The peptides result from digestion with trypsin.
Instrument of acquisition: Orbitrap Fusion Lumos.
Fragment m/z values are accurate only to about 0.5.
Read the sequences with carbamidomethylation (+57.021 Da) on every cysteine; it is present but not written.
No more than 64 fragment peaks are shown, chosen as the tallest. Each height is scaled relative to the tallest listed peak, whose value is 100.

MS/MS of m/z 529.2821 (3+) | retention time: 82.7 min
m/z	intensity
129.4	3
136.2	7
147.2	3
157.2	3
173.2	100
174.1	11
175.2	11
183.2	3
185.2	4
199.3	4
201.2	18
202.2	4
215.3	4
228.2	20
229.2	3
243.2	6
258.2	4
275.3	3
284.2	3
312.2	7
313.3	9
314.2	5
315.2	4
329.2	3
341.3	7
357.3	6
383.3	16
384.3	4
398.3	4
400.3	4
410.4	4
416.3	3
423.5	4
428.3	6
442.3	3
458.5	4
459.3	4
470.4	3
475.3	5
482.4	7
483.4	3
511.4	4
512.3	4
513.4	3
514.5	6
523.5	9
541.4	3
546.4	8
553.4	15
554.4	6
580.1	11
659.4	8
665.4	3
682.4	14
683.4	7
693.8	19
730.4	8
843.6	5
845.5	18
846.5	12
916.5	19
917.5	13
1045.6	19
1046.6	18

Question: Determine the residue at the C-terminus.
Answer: Arginine, R.

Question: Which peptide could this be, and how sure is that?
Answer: SLGGLIEAYEAVAHR
Confidence in the match: confident, 99%

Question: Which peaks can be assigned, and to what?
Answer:
imm. Y	136.2
a(2)	173.2
y(1)	175.2
b(2)-H2O	183.2
b(2)	201.2
b(3)	258.2
y(2)	312.2
y(3)	383.3
y(3) isotope	384.3
a(5)	400.3
b(5)-H2O	410.4
y(7)^2+	423.5
b(5)	428.3
y(4)	482.4
y(4) isotope	483.4
b(6)	541.4
y(5)	553.4
y(5) isotope	554.4
y(10)^2+	580.1
y(6)	682.4
y(6) isotope	683.4
y(13)^2+	693.8
y(7)	845.5
y(7) isotope	846.5
y(8)	916.5
y(8) isotope	917.5
y(9)	1045.6

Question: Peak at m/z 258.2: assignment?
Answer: The peak at m/z 258.2 comes from b(3), that is, the first 3 residues (SLG), charge 1+.

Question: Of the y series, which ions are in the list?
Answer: y1, y2, y3, y4, y5, y6, y7, y8, y9, y10 and y13.